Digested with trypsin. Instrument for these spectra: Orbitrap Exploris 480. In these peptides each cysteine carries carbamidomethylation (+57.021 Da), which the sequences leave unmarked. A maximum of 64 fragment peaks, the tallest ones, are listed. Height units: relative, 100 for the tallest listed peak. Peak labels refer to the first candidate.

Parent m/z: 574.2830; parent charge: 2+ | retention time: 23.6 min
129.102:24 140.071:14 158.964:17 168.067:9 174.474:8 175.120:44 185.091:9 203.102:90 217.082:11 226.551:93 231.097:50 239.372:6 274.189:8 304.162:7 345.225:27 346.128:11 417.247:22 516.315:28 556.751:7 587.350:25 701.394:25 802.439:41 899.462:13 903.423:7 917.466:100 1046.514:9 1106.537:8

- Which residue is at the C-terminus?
  R (arginine).

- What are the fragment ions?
  175.12 → y1 +R
304.16 → y2 +E
417.25 → y3 +L
516.32 → y4 +V
587.35 → y5 +A
701.39 → y6 +N
802.44 → y7 +T
917.47 → y8 +D
1046.51 → y9 +E
231.10 → b2 +TE
346.13 → b3 +D
899.46 → y8-H2O
203.10 → a2
217.08 → internal DT

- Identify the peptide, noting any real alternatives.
  TEDTNAVLER (0.99)

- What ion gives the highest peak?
  m/z 917.466 is labelled y8, which refers to the last 8 residues (DTNAVLER), charge 1+.